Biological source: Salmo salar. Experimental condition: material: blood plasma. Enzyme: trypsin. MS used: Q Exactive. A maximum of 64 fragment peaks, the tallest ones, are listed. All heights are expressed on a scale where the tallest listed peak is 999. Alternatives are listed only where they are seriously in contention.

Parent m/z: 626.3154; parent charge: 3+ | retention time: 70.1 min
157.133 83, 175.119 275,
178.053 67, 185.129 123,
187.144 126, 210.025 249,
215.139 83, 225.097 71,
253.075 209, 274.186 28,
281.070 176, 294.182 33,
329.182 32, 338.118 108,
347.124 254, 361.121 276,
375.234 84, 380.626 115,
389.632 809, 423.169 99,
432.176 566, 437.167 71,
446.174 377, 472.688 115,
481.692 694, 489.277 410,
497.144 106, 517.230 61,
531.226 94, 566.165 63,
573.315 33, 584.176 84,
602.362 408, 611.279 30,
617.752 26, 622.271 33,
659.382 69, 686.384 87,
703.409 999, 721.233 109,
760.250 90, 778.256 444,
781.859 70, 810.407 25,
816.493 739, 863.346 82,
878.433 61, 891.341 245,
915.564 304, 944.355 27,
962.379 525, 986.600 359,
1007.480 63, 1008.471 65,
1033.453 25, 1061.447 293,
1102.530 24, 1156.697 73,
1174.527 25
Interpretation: C(+39.99)HTDSHGIAVITINTVR
Est. probability: 75%
Assignments:
157.133 83 [internal IA-28], 175.119 275 [y1],
178.053 67 [?], 185.129 123 [internal IA],
187.144 126 [internal IT-28], 210.025 249 [?],
215.139 83 [internal IT], 225.097 71 [internal SH],
253.075 209 [a2], 274.186 28 [y2],
281.070 176 [b2], 294.182 33 [?],
329.182 32 [internal TIN], 338.118 108 [?],
347.124 254 [?], 361.121 276 [b6(2+)],
375.234 84 [y3], 380.626 115 [b7-18(2+)],
389.632 809 [b7(2+)], 423.169 99 [?],
432.176 566 [?], 437.167 71 [b8-18(2+)],
446.174 377 [b8(2+)], 472.688 115 [b9-18(2+)],
481.692 694 [b9(2+)], 489.277 410 [y4],
497.144 106 [b4], 517.230 61 [?],
531.226 94 [b10(2+)], 566.165 63 [b5-18],
573.315 33 [?], 584.176 84 [b5],
602.362 408 [y5], 611.279 30 [?],
617.752 26 [?], 622.271 33 [?],
659.382 69 [?], 686.384 87 [y6-17],
703.409 999 [y6], 721.233 109 [b6],
760.250 90 [b7-18], 778.256 444 [b7],
781.859 70 [?], 810.407 25 [?],
816.493 739 [y7], 863.346 82 [a8],
878.433 61 [?], 891.341 245 [b8],
915.564 304 [y8], 944.355 27 [?],
962.379 525 [b9], 986.600 359 [y9],
1007.480 63 [?], 1008.471 65 [?],
1033.453 25 [a10], 1061.447 293 [b10],
1102.530 24 [?], 1156.697 73 [y11],
1174.527 25 [b11]